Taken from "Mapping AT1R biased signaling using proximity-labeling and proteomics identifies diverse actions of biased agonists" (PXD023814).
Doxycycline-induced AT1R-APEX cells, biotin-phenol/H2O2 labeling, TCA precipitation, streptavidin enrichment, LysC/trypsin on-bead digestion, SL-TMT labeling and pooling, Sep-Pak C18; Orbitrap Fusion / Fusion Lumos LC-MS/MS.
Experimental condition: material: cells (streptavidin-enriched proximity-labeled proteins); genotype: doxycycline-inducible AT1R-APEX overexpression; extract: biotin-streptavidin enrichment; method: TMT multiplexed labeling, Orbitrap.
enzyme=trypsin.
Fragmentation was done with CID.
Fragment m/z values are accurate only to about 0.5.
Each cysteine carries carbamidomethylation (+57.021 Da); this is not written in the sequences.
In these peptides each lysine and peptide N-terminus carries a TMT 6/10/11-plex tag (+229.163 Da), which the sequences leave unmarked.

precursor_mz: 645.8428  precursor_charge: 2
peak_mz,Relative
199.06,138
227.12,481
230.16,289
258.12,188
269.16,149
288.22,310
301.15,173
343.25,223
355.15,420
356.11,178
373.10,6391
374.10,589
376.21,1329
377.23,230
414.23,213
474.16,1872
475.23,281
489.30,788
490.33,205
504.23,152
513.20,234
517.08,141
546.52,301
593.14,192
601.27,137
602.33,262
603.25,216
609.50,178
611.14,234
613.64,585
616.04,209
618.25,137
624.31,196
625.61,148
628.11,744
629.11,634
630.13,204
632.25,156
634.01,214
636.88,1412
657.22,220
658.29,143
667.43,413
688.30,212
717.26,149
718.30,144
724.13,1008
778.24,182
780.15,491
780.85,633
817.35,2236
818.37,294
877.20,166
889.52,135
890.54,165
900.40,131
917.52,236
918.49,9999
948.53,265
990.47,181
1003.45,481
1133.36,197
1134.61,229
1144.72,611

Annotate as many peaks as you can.
343.25: b1+
355.15: y3-H2O+
373.10: y3+
374.10: y3+ isotope
474.16: y4+
475.23: y4+ isotope
636.88: p-H2O++
688.30: y6+
817.35: b5+
818.37: b5+ isotope
918.49: b6+
948.53: y8+
1144.72: b8+

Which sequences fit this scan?
LPYDVTPEQ (very strong)

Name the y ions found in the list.
y3, y4, y6 and y8.